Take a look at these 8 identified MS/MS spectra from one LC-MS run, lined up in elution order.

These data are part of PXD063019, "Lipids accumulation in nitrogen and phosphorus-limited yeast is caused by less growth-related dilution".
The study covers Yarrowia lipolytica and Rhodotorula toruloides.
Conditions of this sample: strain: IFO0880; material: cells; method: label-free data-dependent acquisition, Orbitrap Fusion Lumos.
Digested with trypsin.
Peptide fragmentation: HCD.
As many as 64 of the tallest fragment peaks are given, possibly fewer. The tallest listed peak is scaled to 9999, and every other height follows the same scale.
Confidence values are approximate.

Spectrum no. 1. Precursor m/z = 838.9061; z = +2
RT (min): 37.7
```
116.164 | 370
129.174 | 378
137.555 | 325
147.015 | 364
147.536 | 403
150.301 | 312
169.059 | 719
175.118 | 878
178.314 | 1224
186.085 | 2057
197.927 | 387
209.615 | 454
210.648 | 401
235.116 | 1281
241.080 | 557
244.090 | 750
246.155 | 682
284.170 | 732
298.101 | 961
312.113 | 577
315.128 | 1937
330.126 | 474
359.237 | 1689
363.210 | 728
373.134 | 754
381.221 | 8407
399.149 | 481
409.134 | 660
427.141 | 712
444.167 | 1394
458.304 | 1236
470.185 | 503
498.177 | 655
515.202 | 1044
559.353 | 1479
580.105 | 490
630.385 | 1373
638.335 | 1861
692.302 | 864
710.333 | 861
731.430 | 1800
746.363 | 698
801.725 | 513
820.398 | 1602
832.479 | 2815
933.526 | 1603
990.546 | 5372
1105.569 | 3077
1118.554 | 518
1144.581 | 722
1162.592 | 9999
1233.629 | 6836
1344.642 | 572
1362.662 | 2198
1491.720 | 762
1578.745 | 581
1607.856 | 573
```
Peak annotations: 175.118 [y1 +R], 246.155 [y2 +A], 359.237 [y3 +L], 458.304 [y4 +V], 559.353 [y5 +T], 630.385 [y6 +A], 731.430 [y7 +T], 832.479 [y8 +T], 933.526 [y9 +T], 990.546 [y10 +G], 1105.569 [y11 +D], 1162.592 [y12 +G], 1233.629 [y13 +A], 1362.662 [y14 +E], 1491.720 [y15 +E], 746.363 [y15++], 186.085 [b2 +AN], 315.128 [b3 +E], 444.167 [b4 +E], 515.202 [b5 +A], 1144.581 [y12-H2O], 1344.642 [y14-H2O], 169.059 [b2-NH3], 298.101 [b3-NH3], 427.141 [b4-NH3], 498.177 [b5-NH3], 244.090 [internal-NE], 312.113 [internal-EEA-H2O], 330.126 [internal-EEA], 373.134 [internal-NEE]
Shortlist:
1. ANEEAGDGTTTATVLAR: 0.99
Molecular formula: C67H113N21O29 | Order taken from the database: A1-N2

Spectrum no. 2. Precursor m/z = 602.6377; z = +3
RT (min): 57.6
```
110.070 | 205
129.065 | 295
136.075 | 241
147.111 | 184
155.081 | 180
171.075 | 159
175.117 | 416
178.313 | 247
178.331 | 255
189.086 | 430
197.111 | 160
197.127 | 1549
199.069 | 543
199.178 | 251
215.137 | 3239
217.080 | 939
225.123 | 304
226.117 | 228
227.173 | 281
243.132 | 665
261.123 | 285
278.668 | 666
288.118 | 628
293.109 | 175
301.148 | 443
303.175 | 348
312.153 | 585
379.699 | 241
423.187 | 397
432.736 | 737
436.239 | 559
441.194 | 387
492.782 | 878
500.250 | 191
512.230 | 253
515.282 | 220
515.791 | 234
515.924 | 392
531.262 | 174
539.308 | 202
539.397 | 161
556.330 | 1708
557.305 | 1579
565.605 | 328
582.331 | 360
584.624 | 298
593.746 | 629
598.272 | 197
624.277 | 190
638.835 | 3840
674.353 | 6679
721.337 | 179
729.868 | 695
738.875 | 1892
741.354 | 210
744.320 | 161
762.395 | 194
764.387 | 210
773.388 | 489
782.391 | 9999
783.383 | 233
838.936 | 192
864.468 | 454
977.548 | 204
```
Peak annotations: 175.117 [y1 +R], 556.330 [y4 +PQR], 278.668 [y4++], 379.699 [y6++ +SD], 436.239 [y7++ +L], 492.782 [y8++ +I], 557.305 [y9++ +E], 638.835 [y10++ +Y], 674.353 [y11++ +A], 738.875 [y12++ +E], 782.391 [y13++ +S], 838.936 [y14++ +I], 243.132 [b2 +EI], 539.308 [y4-NH3], 741.354 [y6-NH3], 729.868 [y12-H2O++], 773.388 [y13-H2O++], 225.123 [b2-H2O], 312.153 [b3-H2O], 441.194 [b4-H2O], 512.230 [b5-H2O], 215.137 [a2], 189.086 [internal-SE-CO], 199.069 [internal-SE-H2O], 199.178 [internal-IL-CO], 217.080 [internal-SE], 226.117 [internal-PQ], 227.173 [internal-IL], 288.118 [internal-SEA], 136.075 [imm Y]
Shortlist:
1. EISEAYEILSDPQRR: 0.99
Molecular formula: C77H124N22O28 | Order taken from the database: S10-D11, P12-R14

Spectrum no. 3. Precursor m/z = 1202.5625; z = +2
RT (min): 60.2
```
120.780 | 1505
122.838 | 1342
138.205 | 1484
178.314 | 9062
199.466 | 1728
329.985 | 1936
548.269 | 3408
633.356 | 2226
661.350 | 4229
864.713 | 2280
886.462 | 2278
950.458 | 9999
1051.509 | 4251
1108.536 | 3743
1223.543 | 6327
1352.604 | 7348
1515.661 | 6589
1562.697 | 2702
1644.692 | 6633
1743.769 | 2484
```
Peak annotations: 950.458 [y9], 1051.509 [y10 +T], 1108.536 [y11 +G], 1223.543 [y12 +D], 1352.604 [y13 +E], 1515.661 [y14 +Y], 1644.692 [y15 +E], 1743.769 [y16 +V], 548.269 [b5], 661.350 [b6 +L], 886.462 [y9-CH4SO], 633.356 [a6]
Shortlist:
1. VLYDGLVEYEDGTPATTSQM[Oxidation]AK: 0.90
Molecular formula: C104H162N24O39S | Order taken from the database: V1-G5, P14-K22

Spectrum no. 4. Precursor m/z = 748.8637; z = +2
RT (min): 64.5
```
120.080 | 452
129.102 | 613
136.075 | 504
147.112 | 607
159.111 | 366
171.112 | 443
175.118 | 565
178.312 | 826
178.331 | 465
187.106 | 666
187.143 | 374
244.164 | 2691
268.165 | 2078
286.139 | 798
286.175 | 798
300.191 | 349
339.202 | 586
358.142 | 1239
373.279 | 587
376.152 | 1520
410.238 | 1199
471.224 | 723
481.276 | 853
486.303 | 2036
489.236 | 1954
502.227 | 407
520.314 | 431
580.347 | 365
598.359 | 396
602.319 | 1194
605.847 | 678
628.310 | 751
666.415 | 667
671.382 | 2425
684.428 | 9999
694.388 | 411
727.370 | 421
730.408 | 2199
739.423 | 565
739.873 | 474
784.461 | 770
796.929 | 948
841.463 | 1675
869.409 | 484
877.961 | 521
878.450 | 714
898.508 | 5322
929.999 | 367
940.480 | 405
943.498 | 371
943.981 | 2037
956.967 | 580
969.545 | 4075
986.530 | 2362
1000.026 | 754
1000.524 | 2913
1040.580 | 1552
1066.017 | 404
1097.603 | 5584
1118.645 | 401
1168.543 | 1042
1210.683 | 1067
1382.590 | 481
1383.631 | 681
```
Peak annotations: 147.112 [y1 +K], 244.164 [y2 +P], 628.310 [y5 +GC[Nethylmaleimide]V], 727.370 [y6 +V], 940.480 [y8 +VN], 1168.543 [y9 +C[Nethylmaleimide]], 1383.631 [y12 +GGT], 171.112 [b2 +LG], 869.409 [b8], 129.102 [y1-H2O]
Shortlist:
1. LGGTC[Nethylmaleimide]VNVGC[Nethylmaleimide]VPK: 0.90
Molecular formula: C64H105N17O20S2 | Order taken from the database: G3-T4, V6-N7, G9-V11

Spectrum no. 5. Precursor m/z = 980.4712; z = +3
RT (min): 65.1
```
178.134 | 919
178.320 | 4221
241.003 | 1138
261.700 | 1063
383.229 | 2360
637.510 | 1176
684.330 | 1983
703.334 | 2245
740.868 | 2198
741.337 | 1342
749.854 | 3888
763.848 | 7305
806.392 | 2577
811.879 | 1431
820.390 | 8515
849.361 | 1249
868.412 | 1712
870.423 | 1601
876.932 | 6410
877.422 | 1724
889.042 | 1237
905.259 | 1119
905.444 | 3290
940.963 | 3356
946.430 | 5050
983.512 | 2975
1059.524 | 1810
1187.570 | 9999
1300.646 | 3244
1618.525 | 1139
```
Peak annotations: 703.334 [y7], 946.430 [y9 +NE], 1187.570 [y12 +GAI], 1300.646 [y13 +I], 870.423 [b7], 983.512 [b8 +I], 763.848 [b12++], 820.390 [b13++ +L], 876.932 [b14++ +I], 905.444 [b15++ +G], 940.963 [b16++ +A], 811.879 [b13-NH3++], 868.412 [b14-NH3++]
Shortlist:
1. YRGHLENISNNC[Nethylmaleimide]LIGAINEANGEANK: 0.90
Molecular formula: C123H195N39O43S | Order taken from the database: Y1-N7, S9-C12, N18-E19, A20-K26

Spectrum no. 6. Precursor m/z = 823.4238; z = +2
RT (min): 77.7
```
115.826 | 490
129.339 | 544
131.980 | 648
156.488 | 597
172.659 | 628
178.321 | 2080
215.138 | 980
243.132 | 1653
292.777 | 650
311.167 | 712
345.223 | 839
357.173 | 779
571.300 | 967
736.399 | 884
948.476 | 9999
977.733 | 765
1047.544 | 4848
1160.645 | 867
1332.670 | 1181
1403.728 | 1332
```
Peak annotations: 345.223 [y3 +GIR], 736.399 [y6 +YID], 948.476 [y8 +PD], 1047.544 [y9 +V], 1160.645 [y10 +I], 1332.670 [y12 +DG], 1403.728 [y13 +A], 243.132 [b2 +LE], 215.138 [a2], 357.173 [internal-ADGI]
Shortlist:
1. LEADGIVPDYIDGIR: 0.99
Molecular formula: C73H116N18O25 | Order taken from the database: L1-E2, D4-G5, P8-D9, Y10-D12, G13-R15

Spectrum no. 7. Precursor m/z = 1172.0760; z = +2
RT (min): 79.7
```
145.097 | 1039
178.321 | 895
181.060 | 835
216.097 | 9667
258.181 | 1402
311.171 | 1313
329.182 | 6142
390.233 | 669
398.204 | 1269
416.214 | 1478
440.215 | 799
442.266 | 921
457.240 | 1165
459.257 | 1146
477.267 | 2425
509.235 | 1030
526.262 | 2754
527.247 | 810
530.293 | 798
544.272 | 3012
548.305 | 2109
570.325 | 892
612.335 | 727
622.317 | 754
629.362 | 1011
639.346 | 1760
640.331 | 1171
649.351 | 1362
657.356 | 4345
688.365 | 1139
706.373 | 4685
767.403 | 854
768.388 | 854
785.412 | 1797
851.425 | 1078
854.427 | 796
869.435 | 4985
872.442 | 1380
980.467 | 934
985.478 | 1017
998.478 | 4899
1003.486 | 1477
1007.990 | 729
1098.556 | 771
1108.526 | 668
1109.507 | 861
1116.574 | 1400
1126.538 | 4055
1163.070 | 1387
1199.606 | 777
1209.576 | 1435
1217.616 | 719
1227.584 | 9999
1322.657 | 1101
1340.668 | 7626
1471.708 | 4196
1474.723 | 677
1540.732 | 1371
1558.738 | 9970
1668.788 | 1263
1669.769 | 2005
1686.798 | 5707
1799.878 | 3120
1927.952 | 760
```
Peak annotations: 1471.708 [y13], 1558.738 [y14 +S], 1686.798 [y15 +Q], 1799.878 [y16 +L], 1927.952 [y17 +Q], 1007.990 [y18++ +S], 216.097 [b2 +SQ], 329.182 [b3 +I], 416.214 [b4 +S], 544.272 [b5 +Q], 657.356 [b6 +L], 785.412 [b7 +Q], 872.442 [b8 +S], 1540.732 [y14-H2O], 1668.788 [y15-H2O], 1669.769 [y15-NH3], 311.171 [b3-H2O], 398.204 [b4-H2O], 526.262 [b5-H2O], 527.247 [b5-NH3], 639.346 [b6-H2O], 640.331 [b6-NH3], 767.403 [b7-H2O], 768.388 [b7-NH3], 629.362 [a6], 1163.070 [precursor-H2O++], 442.266 [internal-ISQL], 457.240 [internal-QISQ]
Shortlist:
1. SQISQLQSM[Oxidation]LTQEYGTASNIK: 0.90
Molecular formula: C98H163N27O37S | Order taken from the database: S1-Q2, M9-K21

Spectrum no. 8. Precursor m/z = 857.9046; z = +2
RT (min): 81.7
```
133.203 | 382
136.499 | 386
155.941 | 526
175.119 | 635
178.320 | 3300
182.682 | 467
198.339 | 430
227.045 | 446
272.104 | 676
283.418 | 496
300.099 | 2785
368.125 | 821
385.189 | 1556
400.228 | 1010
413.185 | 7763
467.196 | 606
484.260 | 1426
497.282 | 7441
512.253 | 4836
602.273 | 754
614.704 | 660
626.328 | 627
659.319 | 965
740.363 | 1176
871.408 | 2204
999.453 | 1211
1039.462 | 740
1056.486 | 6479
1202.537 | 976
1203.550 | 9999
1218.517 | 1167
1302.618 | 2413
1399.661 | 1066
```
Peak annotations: 175.119 [y1 +R], 400.228 [y4 +PGA], 497.282 [y5 +P], 626.328 [y6 +E], 740.363 [y7 +N], 871.408 [y8 +M], 999.453 [y9 +Q], 1056.486 [y10 +G], 1203.550 [y11 +F], 602.273 [y11++], 1302.618 [y12 +V], 300.099 [b2 +C[Nethylmaleimide]A], 413.185 [b3 +L], 512.253 [b4 +V], 659.319 [b5 +F], 1218.517 [b10], 1039.462 [y10-NH3], 272.104 [a2], 385.189 [a3], 484.260 [a4]
Shortlist:
1. C[Nethylmaleimide]ALVFGQMNEPPGAR: 0.99
Molecular formula: C74H115N21O22S2 | Order taken from the database: C1-A2, P12-A14